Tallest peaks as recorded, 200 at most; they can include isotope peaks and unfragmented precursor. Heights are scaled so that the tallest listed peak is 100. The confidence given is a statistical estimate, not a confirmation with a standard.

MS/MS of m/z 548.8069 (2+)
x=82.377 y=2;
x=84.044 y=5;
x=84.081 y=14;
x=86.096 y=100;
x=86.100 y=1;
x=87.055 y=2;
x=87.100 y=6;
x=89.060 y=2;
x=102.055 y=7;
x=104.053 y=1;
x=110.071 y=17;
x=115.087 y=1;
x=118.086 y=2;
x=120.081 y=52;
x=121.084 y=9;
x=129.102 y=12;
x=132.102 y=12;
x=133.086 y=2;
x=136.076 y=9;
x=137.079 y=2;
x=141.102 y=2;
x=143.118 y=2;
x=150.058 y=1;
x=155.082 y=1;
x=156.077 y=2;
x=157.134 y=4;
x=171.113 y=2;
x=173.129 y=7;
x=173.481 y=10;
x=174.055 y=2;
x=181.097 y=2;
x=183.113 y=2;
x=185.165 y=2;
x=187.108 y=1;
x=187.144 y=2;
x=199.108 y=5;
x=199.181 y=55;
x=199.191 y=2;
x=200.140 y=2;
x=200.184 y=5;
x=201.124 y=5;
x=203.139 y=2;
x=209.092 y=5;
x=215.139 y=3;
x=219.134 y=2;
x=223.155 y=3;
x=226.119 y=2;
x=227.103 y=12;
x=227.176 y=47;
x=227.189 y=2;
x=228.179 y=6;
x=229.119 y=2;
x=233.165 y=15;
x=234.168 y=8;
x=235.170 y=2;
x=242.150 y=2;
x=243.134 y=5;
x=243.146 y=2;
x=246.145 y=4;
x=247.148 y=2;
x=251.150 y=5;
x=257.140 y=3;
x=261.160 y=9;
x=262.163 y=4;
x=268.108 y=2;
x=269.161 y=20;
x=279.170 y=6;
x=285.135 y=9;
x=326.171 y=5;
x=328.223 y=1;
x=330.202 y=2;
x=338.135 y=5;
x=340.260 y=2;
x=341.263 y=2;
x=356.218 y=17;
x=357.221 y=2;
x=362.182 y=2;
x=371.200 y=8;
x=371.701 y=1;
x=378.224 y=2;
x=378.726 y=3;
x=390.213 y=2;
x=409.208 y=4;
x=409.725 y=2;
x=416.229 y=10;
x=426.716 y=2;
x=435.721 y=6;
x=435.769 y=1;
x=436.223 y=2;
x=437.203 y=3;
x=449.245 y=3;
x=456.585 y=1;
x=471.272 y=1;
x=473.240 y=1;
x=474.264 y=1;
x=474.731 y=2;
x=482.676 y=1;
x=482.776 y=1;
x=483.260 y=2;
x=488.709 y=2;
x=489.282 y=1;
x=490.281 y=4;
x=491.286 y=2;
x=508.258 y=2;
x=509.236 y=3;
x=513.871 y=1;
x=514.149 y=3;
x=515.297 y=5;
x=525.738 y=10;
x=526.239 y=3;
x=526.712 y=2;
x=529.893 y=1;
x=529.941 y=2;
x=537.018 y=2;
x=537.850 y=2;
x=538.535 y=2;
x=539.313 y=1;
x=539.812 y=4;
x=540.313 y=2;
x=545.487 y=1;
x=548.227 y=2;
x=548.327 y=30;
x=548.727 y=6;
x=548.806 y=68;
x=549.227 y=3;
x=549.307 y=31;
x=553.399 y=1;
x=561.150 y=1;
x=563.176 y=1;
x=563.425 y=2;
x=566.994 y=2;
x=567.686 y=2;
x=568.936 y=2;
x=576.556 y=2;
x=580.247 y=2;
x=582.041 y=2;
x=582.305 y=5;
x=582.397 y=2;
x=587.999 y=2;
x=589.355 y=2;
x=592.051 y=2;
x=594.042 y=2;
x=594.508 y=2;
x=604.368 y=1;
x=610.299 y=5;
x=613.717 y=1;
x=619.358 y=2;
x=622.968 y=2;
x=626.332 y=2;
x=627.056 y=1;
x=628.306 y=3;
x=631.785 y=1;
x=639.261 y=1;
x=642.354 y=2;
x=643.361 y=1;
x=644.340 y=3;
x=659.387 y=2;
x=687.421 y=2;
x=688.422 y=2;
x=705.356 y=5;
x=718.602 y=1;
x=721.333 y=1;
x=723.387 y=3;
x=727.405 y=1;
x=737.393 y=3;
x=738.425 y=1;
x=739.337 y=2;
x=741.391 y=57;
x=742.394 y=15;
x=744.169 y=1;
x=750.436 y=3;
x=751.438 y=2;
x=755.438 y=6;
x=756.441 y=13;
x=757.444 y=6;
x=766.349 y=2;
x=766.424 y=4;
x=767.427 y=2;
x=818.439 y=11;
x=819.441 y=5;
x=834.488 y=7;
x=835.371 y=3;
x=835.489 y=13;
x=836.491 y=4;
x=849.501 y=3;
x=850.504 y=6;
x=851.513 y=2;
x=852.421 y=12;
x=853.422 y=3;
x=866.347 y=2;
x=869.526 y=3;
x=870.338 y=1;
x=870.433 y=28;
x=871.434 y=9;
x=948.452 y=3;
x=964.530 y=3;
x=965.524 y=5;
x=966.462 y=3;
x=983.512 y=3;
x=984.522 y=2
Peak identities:
* 132.10 = y1
* 269.16 = y2
* 416.23 = y3
* 515.30 = y4
* 644.34 = y5
* 741.39 = y6
* 371.20 = y6^2+
* 870.43 = y7
* 435.72 = y7^2+
* 983.51 = y8
* 227.18 = b2
* 356.22 = b3
* 483.26 = b8^2+
* 251.15 = y2-18
* 626.33 = y5-18
* 723.39 = y6-18
* 852.42 = y7-18
* 426.72 = y7-18^2+
* 199.18 = a2
* 328.22 = a3
* 548.81 = p^2+
* 199.11 = internal EP-28
* 201.12 = internal EV-28
* 209.09 = internal EP-18
* 215.14 = internal LE-28
* 227.10 = internal EP
* 229.12 = internal EV
* 243.13 = internal LE
* 257.14 = internal FH-28
* 285.14 = internal FH
* 326.17 = internal PEV
* 473.24 = internal PEVF
* 610.30 = internal PEVFH
* 84.04 = Imm-E-18
* 86.10 = Imm-L/I
* 102.06 = Imm-E
* 110.07 = Imm-H
* 120.08 = Imm-F
* 87.10 = Imm-L/I M+1
* 121.08 = Imm-F M+1
* 200.18 = a2 M+1
* 228.18 = b2 M+1
* 357.22 = b3 M+1
* 371.70 = y6^2+ M+1
* 436.22 = y7^2+ M+1
* 549.31 = p^2+ M+1
* 742.39 = y6 M+1
* 853.42 = y7-18 M+1
* 871.43 = y7 M+1
* 984.52 = y8 M+1
Peptide: LLEPEVFHL - almost certain, 99%
Calculated monoisotopic mass: 1095.5964 Da
Mass error: +2.6 ppm
Backbone bonds with an ion: 8 of 8
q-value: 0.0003
Neutral mass: 1095.599 Da
Residues whose order the peaks leave open: none

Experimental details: The sample under study is from Homo sapiens. Conditions of this sample: run type: fraction series; strain: SK-N-MC expressing HLA-A*02:01; material: cells; health: Ewing sarcoma; treatment: interferon gamma; dose: 100 IU/mL; time: 24 h; extract: HLA class I peptides (bb7.2 immunoprecipitation); fraction: 4. These peptides were analyzed without prior protease digestion. MS instrument: Orbitrap Fusion | fragmentation: HCD.